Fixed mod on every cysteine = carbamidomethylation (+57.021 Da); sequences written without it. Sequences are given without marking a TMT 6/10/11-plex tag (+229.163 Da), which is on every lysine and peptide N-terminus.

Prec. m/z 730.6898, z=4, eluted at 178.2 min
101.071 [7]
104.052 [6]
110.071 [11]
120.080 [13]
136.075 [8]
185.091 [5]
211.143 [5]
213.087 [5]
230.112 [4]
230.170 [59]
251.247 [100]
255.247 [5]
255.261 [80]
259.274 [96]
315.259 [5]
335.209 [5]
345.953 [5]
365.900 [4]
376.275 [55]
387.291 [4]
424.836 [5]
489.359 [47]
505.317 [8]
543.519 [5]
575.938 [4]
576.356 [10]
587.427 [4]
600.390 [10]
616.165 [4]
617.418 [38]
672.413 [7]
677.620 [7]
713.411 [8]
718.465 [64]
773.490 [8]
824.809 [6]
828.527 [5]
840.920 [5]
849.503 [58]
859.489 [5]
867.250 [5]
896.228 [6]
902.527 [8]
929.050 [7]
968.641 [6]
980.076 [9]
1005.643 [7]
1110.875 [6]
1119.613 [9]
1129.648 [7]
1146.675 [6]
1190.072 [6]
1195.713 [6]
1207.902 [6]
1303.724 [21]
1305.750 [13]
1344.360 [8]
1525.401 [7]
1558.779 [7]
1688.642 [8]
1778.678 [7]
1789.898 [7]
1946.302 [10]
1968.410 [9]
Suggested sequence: KADEINKLEQTIMTQLK
Est. probability: 0.99
Mods: only the fixed ones | Formula: C118[13C]16H231N27[15N]4O37S | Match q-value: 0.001 | Order not fixed by the main ion series: A2-D3, I5-N6, K7-Q10, T11-I12
Assignments: 101.071 = Imm-Q, 104.052 = Imm-M, 230.170 = whole tag, 376.275 = y1, 489.359 = y2, 587.427 = b1, 600.390 = y3-NH3, 617.418 = y3, 718.465 = y4, 773.490 = b3, 849.503 = y5, 902.527 = b4, 929.050 = b10²⁺, 1129.648 = b6

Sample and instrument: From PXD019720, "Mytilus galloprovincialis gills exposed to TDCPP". The sample comes from Mytilus galloprovincialis. Sample details: run type: fraction series; material: gills; mixed conditions: control, solvent control (acetone) and TDCPP 10 µg/L at 7 and 28 days; extract: high pH reversed-phase peptide fraction; fraction: fraction 7. Cleaved with trypsin. MS used: LTQ Orbitrap Elite.